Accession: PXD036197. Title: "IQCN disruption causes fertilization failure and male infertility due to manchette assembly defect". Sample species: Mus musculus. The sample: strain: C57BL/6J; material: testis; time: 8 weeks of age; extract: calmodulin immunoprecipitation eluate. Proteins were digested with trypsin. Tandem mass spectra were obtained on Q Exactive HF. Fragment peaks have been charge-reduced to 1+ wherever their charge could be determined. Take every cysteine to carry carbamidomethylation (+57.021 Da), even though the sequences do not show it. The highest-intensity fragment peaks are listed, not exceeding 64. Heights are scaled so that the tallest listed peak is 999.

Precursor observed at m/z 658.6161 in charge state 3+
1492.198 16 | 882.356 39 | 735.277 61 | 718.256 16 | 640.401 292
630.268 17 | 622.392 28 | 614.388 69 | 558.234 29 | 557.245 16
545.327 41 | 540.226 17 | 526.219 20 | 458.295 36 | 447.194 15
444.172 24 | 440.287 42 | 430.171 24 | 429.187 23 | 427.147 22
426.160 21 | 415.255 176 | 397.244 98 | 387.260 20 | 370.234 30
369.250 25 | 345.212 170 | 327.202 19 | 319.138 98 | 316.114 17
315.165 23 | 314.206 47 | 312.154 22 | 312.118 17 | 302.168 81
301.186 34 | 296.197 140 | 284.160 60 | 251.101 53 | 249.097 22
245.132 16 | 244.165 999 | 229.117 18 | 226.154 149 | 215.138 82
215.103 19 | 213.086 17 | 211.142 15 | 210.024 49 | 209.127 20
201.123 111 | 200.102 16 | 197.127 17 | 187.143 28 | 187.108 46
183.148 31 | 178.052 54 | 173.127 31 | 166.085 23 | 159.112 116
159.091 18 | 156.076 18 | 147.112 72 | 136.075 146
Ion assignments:
imm(Y) 136.08
a2 159.11
b2 187.11
b3 315.17
y2 319.14
y3-H2O 429.19
y3-NH3 430.17
y3 447.19
y4-H2O 557.25
y4-NH3 558.23
b6 630.27
y5-NH3 718.26
y5 735.28
y6 882.36
Sequence: SVQAEDLADYFCQQHY
Estimated confidence: 90%
Mods: only the fixed ones
Elemental formula: C86H120N22O30S
Calculated monoisotopic mass: 1972.8261 Da
Precursor mass error: +0.2 ppm
Intensity explained: 16%
Bonds covered: 7 of 15
Residues the ladder does not order: S1-V2, A4-D6, L7-Y10, C12-Q13, H15-Y16